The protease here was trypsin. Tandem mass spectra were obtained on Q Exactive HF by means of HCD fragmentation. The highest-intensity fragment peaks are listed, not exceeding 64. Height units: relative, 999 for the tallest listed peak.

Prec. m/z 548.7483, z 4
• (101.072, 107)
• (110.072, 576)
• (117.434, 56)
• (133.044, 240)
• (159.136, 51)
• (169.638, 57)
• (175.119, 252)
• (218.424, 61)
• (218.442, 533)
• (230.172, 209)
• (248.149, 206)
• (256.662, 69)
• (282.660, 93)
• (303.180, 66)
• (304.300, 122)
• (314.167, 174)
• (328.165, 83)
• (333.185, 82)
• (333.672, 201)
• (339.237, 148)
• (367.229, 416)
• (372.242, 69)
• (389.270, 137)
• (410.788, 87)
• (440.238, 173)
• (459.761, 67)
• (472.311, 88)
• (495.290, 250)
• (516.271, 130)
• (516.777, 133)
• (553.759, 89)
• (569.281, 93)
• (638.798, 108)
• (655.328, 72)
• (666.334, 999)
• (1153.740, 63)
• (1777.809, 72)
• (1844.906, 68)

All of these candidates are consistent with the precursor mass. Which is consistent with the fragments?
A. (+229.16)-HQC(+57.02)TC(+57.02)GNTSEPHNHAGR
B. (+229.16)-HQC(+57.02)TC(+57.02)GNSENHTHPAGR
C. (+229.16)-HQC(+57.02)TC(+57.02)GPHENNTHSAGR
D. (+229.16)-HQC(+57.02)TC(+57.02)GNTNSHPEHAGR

D
Matches among the b and y ions: 9 for A, 8 for B, 8 for C and 12 for D.

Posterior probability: 99%
Fragment ions: 175.119 is y1+; 303.180 is y3+; 440.238 is y4+; 569.281 is y5+; 666.334 is y6+; 333.672 is y6++; 638.798 is y12++; 367.229 is b1+; 495.290 is b2+; 248.149 is b2++; 655.328 is b3+; 328.165 is b3++; 339.237 is a1+; 101.072 is immonium Q; 110.072 is immonium H; 133.044 is immonium C(cam); 230.172 is whole tag